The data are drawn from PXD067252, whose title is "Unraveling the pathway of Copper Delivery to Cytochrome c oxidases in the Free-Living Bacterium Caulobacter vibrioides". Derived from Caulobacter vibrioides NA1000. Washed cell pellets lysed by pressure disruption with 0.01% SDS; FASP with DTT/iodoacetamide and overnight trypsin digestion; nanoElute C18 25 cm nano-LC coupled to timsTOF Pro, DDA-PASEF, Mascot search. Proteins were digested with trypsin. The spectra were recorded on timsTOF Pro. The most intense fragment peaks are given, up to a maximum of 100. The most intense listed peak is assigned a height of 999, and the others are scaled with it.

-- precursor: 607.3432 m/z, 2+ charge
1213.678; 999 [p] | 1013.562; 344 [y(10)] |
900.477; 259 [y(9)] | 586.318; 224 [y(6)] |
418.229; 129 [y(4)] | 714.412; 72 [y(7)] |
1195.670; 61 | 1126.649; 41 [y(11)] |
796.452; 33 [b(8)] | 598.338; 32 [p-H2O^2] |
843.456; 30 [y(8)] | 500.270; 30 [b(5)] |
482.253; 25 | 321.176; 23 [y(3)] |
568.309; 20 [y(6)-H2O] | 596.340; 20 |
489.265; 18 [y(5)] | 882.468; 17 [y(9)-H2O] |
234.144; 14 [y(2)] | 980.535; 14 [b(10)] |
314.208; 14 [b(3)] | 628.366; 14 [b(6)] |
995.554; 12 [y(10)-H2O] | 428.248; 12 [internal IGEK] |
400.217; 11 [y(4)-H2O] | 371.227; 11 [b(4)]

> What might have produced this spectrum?
SLIGEKPAPSSK, very strong

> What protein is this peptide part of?
Thioredoxin (CCNA_00109, A0A0H3C5Z7), residues 2 to 13.

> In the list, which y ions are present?
y2, y3, y4, y5, y6, y7, y8, y9, y10 and y11.

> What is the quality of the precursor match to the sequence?
Referenced to the computed m/z of 607.3430, the error is +0.4 ppm.